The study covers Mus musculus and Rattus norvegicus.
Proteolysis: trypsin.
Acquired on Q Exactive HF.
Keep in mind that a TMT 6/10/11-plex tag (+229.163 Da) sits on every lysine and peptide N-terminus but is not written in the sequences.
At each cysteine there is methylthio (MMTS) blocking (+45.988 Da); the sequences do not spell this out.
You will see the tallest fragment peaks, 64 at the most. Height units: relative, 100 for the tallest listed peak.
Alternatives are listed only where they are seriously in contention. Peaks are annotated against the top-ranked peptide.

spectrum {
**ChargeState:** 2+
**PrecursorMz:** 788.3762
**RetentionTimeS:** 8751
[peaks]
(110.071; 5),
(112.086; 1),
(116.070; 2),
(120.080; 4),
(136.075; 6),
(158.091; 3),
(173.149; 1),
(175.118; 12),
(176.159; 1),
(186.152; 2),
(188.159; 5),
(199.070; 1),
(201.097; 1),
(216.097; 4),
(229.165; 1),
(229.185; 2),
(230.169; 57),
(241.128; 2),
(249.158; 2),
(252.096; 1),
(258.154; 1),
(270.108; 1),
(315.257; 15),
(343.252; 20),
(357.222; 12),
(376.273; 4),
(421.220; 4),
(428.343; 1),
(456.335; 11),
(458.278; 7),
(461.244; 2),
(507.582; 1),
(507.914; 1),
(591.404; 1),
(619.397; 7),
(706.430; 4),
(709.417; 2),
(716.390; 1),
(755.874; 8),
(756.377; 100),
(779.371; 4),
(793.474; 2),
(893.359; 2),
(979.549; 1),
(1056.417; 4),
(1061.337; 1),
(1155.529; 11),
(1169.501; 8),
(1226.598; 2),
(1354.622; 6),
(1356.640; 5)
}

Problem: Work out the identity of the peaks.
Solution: y1 (175.118), y3 (421.220), b1 (343.252), b2 (456.335), b3 (619.397), b4 (706.430), b8 (1155.529), y1-NH3 (158.091), y2-CH4SO (258.154), y3-CH4SO (357.222), y8-CH4SO (893.359), y9-CH4SO (1056.417), y10-CH4SO (1169.501), a1 (315.257), a2 (428.343), a3 (591.404), precursor-CH4SO^2+ (756.377), precursor-H2O^2+ (779.371), imm R-NH3 (112.086), imm Y (136.075), cleaved tag (230.169)

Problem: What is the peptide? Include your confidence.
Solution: ILYSQCGDVM(+15.99)R [confident, 99%]

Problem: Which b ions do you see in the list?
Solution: b1, b2, b3, b4 and b8.

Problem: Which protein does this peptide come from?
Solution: Myosin light polypeptide 6 (Myl6, Q60605, Mus musculus), residues 27 to 37; it is shared, with other genes numbering 3.